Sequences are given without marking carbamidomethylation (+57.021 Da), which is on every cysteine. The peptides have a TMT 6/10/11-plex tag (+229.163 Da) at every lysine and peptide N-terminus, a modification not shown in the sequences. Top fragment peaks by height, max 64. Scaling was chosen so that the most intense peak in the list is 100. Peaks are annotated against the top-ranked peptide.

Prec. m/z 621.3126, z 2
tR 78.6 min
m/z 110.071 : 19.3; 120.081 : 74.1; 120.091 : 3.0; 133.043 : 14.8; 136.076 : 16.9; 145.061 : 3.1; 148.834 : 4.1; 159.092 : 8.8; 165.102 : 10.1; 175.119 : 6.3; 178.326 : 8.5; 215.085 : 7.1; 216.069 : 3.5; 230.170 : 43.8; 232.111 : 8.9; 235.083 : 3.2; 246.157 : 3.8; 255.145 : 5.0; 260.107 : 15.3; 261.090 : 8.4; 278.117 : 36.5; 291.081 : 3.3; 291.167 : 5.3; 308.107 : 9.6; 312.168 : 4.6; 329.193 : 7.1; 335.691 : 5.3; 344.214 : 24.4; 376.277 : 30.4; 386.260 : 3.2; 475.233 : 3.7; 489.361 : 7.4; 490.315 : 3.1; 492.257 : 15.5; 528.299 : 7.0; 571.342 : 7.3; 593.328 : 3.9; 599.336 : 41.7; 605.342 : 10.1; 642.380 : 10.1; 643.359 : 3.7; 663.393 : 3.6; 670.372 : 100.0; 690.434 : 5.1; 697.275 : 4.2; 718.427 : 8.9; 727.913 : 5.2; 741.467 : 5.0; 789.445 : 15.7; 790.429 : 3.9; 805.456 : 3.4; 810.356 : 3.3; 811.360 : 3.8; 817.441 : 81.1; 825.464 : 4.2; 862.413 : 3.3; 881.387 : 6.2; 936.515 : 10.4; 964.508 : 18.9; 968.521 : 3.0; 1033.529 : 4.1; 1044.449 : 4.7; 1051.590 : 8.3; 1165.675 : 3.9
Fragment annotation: y2 278.117; b1 344.214; b3 528.299; b4 599.336; b5 670.372; b6 817.441; b7 964.508; y2-H2O 260.107; a4 571.342; a5 642.380; a6 789.445; a7 936.515; internal FC 308.107; F immonium 120.081; C(cam) immonium 133.043; cleaved tag 230.170
Candidate peptides:
- NPSAAFFCV [very strong]
Mods: only the fixed ones
Chemical formula: C54[13C]4H85N12[15N]O15S
Precursor mass error: -0.6 ppm
Cleavages seen: 6 of 8
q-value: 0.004
Observed mass: 1240.611 Da
Specificity: one end was not made by the enzyme

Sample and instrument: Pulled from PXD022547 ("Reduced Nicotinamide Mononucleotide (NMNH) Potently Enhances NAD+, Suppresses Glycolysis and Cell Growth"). Organism of origin: Homo sapiens. Sample conditions: material: cultured cells. For digestion, trypsin was used. Tandem mass spectra were obtained on Orbitrap Fusion Lumos by means of HCD fragmentation.